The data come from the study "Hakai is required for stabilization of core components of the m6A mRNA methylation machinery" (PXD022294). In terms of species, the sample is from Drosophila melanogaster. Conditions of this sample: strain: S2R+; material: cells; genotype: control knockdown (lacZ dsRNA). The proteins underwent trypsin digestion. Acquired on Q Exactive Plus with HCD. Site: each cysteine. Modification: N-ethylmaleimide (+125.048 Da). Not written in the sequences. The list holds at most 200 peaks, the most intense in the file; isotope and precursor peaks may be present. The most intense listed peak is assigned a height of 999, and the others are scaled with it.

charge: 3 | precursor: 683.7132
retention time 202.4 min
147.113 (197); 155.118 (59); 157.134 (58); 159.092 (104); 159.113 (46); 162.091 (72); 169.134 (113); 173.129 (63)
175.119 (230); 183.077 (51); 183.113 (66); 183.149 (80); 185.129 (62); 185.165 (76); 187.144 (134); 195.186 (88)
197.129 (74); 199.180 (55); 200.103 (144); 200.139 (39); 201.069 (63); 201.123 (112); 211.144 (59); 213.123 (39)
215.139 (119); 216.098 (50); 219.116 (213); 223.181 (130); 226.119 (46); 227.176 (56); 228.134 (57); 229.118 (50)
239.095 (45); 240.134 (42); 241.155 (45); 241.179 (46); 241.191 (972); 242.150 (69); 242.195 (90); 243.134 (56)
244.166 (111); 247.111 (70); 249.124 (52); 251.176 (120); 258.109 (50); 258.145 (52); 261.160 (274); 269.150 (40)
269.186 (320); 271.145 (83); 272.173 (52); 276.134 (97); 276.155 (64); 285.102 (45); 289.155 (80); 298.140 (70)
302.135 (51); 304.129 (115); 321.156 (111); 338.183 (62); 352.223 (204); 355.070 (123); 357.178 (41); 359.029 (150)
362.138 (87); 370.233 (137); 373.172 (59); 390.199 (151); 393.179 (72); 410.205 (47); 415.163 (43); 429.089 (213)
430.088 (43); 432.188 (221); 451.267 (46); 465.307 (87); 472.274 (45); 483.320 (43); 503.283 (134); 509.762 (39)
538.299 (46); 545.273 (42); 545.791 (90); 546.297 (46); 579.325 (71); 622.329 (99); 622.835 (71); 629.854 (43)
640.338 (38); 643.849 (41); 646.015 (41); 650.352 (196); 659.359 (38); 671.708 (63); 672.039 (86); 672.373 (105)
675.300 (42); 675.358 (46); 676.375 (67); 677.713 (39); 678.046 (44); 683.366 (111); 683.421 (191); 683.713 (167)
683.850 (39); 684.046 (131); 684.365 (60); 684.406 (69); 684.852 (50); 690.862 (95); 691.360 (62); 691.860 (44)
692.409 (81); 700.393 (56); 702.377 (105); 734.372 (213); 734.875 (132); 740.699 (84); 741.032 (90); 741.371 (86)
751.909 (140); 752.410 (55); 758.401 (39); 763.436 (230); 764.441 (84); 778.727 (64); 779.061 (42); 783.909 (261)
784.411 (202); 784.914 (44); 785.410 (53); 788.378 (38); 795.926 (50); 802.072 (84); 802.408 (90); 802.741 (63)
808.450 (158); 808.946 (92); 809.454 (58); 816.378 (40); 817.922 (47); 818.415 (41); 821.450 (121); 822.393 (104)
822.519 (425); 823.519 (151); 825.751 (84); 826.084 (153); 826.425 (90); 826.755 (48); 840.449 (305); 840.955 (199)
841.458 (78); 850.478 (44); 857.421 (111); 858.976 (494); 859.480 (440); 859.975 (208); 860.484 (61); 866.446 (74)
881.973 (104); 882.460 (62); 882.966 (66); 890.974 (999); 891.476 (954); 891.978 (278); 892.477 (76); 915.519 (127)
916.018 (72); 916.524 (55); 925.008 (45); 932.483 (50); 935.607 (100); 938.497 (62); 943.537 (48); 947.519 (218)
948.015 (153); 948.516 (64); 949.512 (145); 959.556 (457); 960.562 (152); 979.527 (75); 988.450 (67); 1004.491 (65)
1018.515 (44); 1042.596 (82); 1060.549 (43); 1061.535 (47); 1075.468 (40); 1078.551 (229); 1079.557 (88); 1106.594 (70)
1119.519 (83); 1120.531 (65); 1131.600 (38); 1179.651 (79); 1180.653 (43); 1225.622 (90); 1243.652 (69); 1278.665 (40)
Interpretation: [+42.0106]-LLTLVSHHM[+15.9949]PVLFLNEK, probability 0.75; or none of these, probability 0.25
Neutral mass: 2048.118 Da
Peak identities: 147.113 [y1]; 276.155 [y2]; 390.199 [y3]; 503.283 [y4]; 650.352 [y5]; 763.436 [y6]; 959.556 [y8]; 1106.594 [y9]; 1243.652 [y10]; 622.329 [y10^2+]; 690.862 [y11^2+]; 734.372 [y12^2+]; 783.909 [y13^2+]; 840.449 [y14^2+]; 890.974 [y15^2+]; 947.519 [y16^2+]; 269.186 [b2]; 370.233 [b3]; 483.320 [b4]; 943.537 [b8]; 472.274 [b8^2+]; 545.791 [b9^2+]; 643.849 [b11^2+]; 700.393 [b12^2+]; 258.145 [y2-H2O]; 373.172 [y3-NH3]; 1042.596 [y9-CH4SO]; 1179.651 [y10-CH4SO]; 702.377 [y12-CH4SO^2+]; 751.909 [y13-CH4SO^2+]; 808.450 [y14-CH4SO^2+]; 858.976 [y15-CH4SO^2+]; 881.973 [y15-H2O^2+]; 882.460 [y15-NH3^2+]; 915.519 [y16-CH4SO^2+]; 251.176 [b2-H2O]; 352.223 [b3-H2O]; 465.307 [b4-H2O]; 241.191 [a2]; 677.713 [parent-H2O^3+]; 683.713 [parent^3+]; 169.134 [internal PV-CO]; 187.144 [internal LT-CO]; 197.129 [internal PV]; 200.139 [internal LN-CO]; 215.139 [internal LT]; 228.134 [internal LN]; 261.160 [internal LF]; 285.102 [internal HM[+15.9949]]; 357.178 [internal LNE]; 684.406 [internal PVLFLN]; 242.195 [a2 M+1]; 546.297 [b9^2+ M+1]; 622.835 [y10^2+ M+1]; 678.046 [parent-H2O^3+ M+1]; 684.046 [parent^3+ M+1]; 691.360 [y11^2+ M+1]; 691.860 [y11^2+ M+2]; 734.875 [y12^2+ M+1]; 752.410 [y13-CH4SO^2+ M+1]; 764.441 [y6 M+1]; 784.411 [y13^2+ M+1]; 784.914 [y13^2+ M+2]; 785.410 [y13^2+ M+3]; 808.946 [y14-CH4SO^2+ M+1]; 809.454 [y14-CH4SO^2+ M+2]; 840.955 [y14^2+ M+1]; 841.458 [y14^2+ M+2]; 859.480 [y15-CH4SO^2+ M+1]; 859.975 [y15-CH4SO^2+ M+2]; 860.484 [y15-CH4SO^2+ M+3]; 882.966 [y15-NH3^2+ M+1]; 891.476 [y15^2+ M+1]; 891.978 [y15^2+ M+2]; 892.477 [y15^2+ M+3]; 916.018 [y16-CH4SO^2+ M+1]; 916.524 [y16-CH4SO^2+ M+2]; 948.015 [y16^2+ M+1]; 948.516 [y16^2+ M+2]; 960.562 [y8 M+1]; 1180.653 [y10-CH4SO M+1]